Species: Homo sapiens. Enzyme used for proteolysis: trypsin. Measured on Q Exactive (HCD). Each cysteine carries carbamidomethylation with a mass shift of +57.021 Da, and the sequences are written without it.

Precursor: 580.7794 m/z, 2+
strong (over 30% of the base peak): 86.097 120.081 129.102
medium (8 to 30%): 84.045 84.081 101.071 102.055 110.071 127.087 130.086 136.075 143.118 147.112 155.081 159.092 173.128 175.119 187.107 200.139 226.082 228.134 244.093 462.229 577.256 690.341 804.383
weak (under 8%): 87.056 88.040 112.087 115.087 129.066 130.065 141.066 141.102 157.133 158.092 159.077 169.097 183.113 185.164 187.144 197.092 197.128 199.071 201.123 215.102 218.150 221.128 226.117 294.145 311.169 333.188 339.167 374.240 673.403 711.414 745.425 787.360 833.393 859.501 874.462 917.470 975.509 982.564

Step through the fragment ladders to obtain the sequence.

The precursor, m/z 580.7794 with charge state 2+, has neutral mass 1159.544 Da.

y ladder from the C-terminus, baseline water + proton = 19.018:
y1 175.119: +156.101 = R
y3 333.188: +158.069 = a gap that may be A + S, or G + T (this step gives no order)
y4 462.229: +129.041 = E
y5 577.256: +115.027 = D
y6 690.341: +113.085 = L/I
y7 804.383: +114.042 = N
y8 917.470: +113.087 = L/I
Whole peptide (MH+) minus the last y ion: 243.08 = a gap that may be D + Q, or E + N, or G + W (this step gives no order)

Combined: {243.08}LNLDE{158.069}R. These steps give only the mass of each gap. Each L may be isoleucine.

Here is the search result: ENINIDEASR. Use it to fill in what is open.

243.08: EN, 243.086 by calculation
158.069: AS, 158.069 by calculation
Calculated mass 1159.547 Da; observed 1159.544 Da.

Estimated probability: 99%
Peak annotations: 84.045: Imm-E-H2O, 86.097: Imm-L/I, 87.056: Imm-N, 88.040: Imm-D, 102.055: a1, 112.087: Imm-R-NH3, 158.092: y1-NH3, 175.119: y1, 226.082: b2-H2O, 244.093: b2, 333.188: y3, 339.167: b3-H2O, 462.229: y4, 577.256: y5, 690.341: y6, 787.360: y7-NH3, 804.383: y7, 917.470: y8